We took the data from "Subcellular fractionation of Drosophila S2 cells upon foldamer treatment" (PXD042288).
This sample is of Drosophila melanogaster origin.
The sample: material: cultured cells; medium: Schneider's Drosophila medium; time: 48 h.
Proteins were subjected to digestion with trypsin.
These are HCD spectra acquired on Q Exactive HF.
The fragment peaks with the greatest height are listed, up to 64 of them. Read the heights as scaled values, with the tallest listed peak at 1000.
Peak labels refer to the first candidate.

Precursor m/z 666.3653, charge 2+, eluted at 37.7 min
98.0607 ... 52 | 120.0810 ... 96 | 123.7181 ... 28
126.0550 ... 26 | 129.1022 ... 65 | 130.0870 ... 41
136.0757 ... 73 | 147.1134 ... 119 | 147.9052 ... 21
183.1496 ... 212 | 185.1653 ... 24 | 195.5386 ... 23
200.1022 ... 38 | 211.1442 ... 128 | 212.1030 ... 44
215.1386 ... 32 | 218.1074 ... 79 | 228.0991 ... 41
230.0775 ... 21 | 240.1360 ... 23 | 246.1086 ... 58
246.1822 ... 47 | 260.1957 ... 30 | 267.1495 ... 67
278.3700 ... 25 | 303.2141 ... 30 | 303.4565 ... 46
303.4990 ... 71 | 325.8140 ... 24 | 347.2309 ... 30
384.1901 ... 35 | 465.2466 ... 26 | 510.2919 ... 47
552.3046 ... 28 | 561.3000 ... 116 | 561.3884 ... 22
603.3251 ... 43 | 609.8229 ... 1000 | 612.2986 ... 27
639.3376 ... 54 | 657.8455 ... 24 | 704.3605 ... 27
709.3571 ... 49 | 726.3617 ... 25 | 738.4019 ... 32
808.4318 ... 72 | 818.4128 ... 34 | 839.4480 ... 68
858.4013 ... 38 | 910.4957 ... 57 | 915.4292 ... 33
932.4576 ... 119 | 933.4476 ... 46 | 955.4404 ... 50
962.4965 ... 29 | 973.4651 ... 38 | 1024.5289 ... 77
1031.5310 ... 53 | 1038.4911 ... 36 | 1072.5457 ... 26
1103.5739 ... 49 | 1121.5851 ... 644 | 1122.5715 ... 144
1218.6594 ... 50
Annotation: 147.1134 = y1, 246.1822 = y2, 347.2309 = y3, 510.2919 = y4, 639.3376 = y5, 738.4019 = y6, 839.4480 = y7, 910.4957 = y8, 1024.5289 = y9, 1121.5851 = y10, 561.3000 = y10^2+, 1218.6594 = y11, 609.8229 = y11^2+, 211.1442 = b2, 129.1022 = y1-H2O, 130.0870 = y1-NH3, 1103.5739 = y10-H2O, 183.1496 = a2, 657.8455 = prec-NH3^2+, 212.1030 = internal PN, 384.1901 = internal PNAT, 612.2986 = internal PNATVE, 136.0757 = imm(Y)
Sequence: IPPNATVEYTVK
Posterior probability: 99%
Elemental formula: C61H98N14O19
Calculated mass: 1330.7133 Da
Error: +2.1 ppm
Share of listed intensity explained: 63%
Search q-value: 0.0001
Precursor neutral mass: 1330.716 Da